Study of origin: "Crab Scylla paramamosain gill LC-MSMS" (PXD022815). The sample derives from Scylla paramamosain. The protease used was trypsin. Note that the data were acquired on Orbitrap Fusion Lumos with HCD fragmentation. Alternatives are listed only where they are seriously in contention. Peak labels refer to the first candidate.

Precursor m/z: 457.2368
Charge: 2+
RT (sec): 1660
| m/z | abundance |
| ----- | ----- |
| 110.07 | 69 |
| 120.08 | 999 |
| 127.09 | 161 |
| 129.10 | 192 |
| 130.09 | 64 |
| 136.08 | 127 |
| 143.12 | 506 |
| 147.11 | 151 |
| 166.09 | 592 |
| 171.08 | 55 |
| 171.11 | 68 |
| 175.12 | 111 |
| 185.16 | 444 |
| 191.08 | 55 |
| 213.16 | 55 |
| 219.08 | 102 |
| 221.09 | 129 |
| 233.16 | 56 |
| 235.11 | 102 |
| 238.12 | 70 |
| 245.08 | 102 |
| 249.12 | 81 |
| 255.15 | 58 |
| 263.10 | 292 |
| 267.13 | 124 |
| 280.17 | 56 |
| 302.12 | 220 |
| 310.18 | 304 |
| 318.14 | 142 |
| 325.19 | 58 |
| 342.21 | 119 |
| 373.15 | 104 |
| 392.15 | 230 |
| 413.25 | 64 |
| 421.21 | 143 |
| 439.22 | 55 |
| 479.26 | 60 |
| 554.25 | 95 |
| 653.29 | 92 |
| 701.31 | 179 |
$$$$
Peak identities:
| m/z | ion |
|---|---|
| 147.11 | y(1) |
| 310.18 | y(2) |
| 439.22 | y(3) |
| 554.25 | y(4) |
| 701.31 | y(5) |
| 213.16 | b(2) |
| 129.10 | y(1)-H2O |
| 130.09 | y(1)-NH3 |
| 421.21 | y(3)-H2O |
| 342.21 | b(3)-H2O |
| 185.16 | a(2) |
| 235.11 | internal FD-CO |
| 245.08 | internal DE |
| 263.10 | internal FD |
| 392.15 | internal FDE |
| 120.08 | immonium F |
| 136.08 | immonium Y |
Candidate peptides:
#1 LVFDEYK (confident, 99%)
Modifications: none
Formula: C44H64N8O13
Theoretical neutral mass: 912.4593 Da
Mass error: -0.3 ppm
Cleavages seen: 5 of 6
Source protein: Annexin (O3P69_015822, A0AAW0T7Q6)
Protein positions: 448-454
Observed mass: 912.459 Da